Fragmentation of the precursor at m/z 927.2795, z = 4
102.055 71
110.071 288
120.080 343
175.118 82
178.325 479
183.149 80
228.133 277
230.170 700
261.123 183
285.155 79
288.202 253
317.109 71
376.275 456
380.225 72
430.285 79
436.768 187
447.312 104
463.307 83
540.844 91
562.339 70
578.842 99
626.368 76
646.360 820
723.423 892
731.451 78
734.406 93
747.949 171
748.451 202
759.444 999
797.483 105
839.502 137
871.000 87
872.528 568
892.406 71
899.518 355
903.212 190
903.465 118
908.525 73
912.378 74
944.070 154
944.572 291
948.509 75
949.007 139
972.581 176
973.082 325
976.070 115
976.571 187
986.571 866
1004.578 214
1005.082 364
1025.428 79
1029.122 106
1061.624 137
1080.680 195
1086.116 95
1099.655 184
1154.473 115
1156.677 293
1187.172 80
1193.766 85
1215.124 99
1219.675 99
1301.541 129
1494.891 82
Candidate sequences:
1. [TMT6plex]-SITDIINIGIGGSDLGPLM[Oxidation]VTEALK[TMT6plex]PYSK[TMT6plex] (confidence 99%)
Modifications: a TMT 6/10/11-plex tag on the N-terminus, oxidation on M19, a TMT 6/10/11-plex tag on K25 and a TMT 6/10/11-plex tag on K29 | Elemental formula: C158[13C]12H284N35[15N]3O50S | Precursor mass error: +0.2 ppm | Backbone bonds with an ion: 18 of 28 | Measured neutral mass: 3705.089 Da | Order not shown by the fragments: S1-I2, T3-D4, I10-L15, P17-L18, T21-A23
Peak annotations: {"376.275": "y1+", "463.307": "y2+", "626.368": "y3+", "723.423": "y4+", "1080.680": "y5+", "540.844": "y5++", "1193.766": "y6+", "1494.891": "y9+", "747.949": "y9++", "797.483": "y10++", "871.000": "y11++", "976.070": "y13++", "1004.578": "y14++", "430.285": "b2+", "646.360": "b4+", "759.444": "b5+", "872.528": "b6+", "986.571": "b7+", "1099.655": "b8+", "1156.677": "b9+", "944.070": "y13-CH4SO++", "972.581": "y14-CH4SO++", "731.451": "a5+", "228.133": "internal-IN", "261.123": "internal-PY", "285.155": "internal-NIG", "317.109": "internal-GGSD", "102.055": "immonium E", "230.170": "tag ion", "748.451": "y9++ 13C", "944.572": "y13-CH4SO++ 13C", "973.082": "y14-CH4SO++ 13C", "976.571": "y13++ 13C", "1005.082": "y14++ 13C"}

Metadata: In terms of species, the sample is from Mus musculus. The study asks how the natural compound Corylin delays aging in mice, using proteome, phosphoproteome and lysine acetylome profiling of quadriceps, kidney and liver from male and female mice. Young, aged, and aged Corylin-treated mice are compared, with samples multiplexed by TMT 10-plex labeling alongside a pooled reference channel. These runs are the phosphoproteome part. The sample was digested using trypsin. The experiment used Orbitrap Fusion Lumos as its mass spectrometer.